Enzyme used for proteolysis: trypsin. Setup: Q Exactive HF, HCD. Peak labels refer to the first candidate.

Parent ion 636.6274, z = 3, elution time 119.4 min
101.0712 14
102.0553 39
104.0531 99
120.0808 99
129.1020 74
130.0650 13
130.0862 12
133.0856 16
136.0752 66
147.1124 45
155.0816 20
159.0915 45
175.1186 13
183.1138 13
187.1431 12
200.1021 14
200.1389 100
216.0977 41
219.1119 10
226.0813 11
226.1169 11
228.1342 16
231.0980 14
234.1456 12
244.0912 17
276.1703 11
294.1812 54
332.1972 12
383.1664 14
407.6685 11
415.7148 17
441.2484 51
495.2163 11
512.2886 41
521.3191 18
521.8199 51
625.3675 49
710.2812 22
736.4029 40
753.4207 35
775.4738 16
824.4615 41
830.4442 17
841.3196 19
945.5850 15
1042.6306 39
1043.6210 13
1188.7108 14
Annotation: 120.08 = imm. F; 104.05 = imm. M; 129.10 = y1-H2O; 136.08 = imm. Y; 294.18 = y2; 441.25 = y3; 625.37 = y5; 147.11 = y1; 824.46 = y7; 512.29 = y4; 216.10 = int NE-CO; 736.40 = y6-NH3; 102.06 = imm. E; 753.42 = y6; 710.28 = b6; 841.32 = b7; 244.09 = int NE; 101.07 = imm. Q; 200.10 = int AQ; 332.20 = int LAF; 130.09 = y1-NH3; 276.17 = y2-H2O; 226.08 = int NE-H2O; 219.11 = int AF
Possible peptides:
1) MGDKDYMNEAQLAFFK - 99%
Modified residues: none; Matched intensity: 64%; Cleavages seen: 9 of 15; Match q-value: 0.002; Measured neutral mass: 1906.860 Da; Stretches of unproven order: M1-Y6, N8-E9